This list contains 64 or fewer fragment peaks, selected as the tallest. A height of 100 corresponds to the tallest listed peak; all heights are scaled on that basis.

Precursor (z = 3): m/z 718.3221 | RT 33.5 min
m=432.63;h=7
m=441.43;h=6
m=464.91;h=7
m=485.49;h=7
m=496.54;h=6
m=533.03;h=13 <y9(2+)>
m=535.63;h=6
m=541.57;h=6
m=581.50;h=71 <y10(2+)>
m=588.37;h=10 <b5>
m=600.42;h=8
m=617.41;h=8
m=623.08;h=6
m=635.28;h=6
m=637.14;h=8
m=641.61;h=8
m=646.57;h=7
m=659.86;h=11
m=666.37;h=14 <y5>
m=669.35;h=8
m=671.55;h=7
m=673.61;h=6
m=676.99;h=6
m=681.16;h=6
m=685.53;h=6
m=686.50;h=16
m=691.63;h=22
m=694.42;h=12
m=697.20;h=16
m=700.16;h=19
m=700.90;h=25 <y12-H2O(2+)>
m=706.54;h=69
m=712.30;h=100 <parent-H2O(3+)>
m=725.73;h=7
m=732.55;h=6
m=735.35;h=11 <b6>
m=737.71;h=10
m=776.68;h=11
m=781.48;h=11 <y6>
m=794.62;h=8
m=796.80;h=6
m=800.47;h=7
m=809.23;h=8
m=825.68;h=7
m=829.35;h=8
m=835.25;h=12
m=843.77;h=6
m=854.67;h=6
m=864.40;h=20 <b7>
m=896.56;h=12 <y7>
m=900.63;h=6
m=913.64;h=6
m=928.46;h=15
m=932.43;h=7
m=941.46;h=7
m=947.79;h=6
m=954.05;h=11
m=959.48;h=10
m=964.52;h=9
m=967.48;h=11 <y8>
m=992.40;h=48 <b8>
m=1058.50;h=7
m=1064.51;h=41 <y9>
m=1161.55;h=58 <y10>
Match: SRENTM[+15.9949]EQPPADDYAKER
Match confidence: very high, 99%
PTMs: oxidation on M6 | Calculated mass: 2151.9491 Da | Precursor error: -2.2 ppm | Matched intensity: 48% | Bonds covered: 9 of 17 | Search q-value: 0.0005 | Taxon: Pogona vitticeps

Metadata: The sample under study is from Pogona vitticeps. Protease for the digest: trypsin. Spectra from Orbitrap Fusion Lumos. Fragment m/z values are accurate only to about 0.5.